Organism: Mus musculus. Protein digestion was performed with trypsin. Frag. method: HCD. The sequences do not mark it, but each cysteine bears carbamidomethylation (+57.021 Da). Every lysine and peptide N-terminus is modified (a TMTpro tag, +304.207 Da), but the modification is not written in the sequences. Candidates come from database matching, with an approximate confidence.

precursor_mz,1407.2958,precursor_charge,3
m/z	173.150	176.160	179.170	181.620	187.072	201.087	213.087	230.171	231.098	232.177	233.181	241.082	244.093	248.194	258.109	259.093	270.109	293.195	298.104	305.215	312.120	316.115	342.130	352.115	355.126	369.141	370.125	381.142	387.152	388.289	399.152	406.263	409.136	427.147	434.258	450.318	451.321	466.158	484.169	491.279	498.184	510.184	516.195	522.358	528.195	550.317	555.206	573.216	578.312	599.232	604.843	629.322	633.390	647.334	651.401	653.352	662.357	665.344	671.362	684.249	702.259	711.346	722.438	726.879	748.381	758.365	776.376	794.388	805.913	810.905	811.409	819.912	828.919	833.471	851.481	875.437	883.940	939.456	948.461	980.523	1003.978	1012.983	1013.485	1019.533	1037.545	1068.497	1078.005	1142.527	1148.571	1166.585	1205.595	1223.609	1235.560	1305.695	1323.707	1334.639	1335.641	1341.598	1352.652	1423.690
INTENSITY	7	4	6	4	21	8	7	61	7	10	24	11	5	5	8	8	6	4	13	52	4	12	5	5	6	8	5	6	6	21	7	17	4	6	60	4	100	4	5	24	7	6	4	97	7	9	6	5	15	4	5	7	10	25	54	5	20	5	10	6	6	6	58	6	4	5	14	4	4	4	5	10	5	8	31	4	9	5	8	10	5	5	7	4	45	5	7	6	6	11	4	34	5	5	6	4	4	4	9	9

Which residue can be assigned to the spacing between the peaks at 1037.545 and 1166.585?
A residue mass of 129.043, that of glutamate (E), matches the observed gap of 129.040.

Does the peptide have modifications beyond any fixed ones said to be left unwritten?
The answer is yes: phosphorylation on S4.

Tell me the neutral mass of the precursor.
4218.866 Da, the result of (m/z minus 1.00728) times 3.

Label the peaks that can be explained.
[(451.32, "y1"), (522.36, "y2"), (651.40, "y3"), (722.44, "y4"), (851.48, "y5"), (980.52, "y6"), (1037.55, "y7"), (1166.59, "y8"), (1223.61, "y9"), (1352.65, "y10"), (1423.69, "y11"), (434.26, "b1"), (491.28, "b2"), (578.31, "b3"), (711.35, "b7 2+"), (633.39, "y3-H2O"), (833.47, "y5-H2O"), (1019.53, "y7-H2O"), (1148.57, "y8-H2O"), (1205.60, "y9-H2O"), (1334.64, "y10-H2O"), (647.33, "b4-H3PO4"), (776.38, "b5-H3PO4"), (604.84, "b6-H3PO4 2+"), (1323.71, "b7-H3PO4"), (662.36, "b7-H3PO4 2+"), (726.88, "b8-H3PO4 2+"), (819.91, "b10-H3PO4 2+"), (883.94, "b11-H3PO4 2+"), (948.46, "b12-H3PO4 2+"), (1012.98, "b13-H3PO4 2+"), (406.26, "a1"), (550.32, "a3"), (187.07, "internal EG"), (201.09, "internal EA"), (213.09, "internal ET-H2O"), (231.10, "internal ET"), (241.08, "internal EE-H2O"), (244.09, "internal GEG"), (258.11, "internal EQ"), (259.09, "internal EE"), (298.10, "internal EGE-H2O"), (316.12, "internal EGE"), (369.14, "internal EQE-H2O"), (387.15, "internal EQE"), (516.20, "internal EQEE"), (305.22, "cleaved tag"), (1013.49, "b13-H3PO4 2+ isotope"), (1335.64, "y10-H2O isotope")]

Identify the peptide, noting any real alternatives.
EGSS[+79.9663]EKDEGEQEEEEGETEAEGEGEEAEAK (near certain)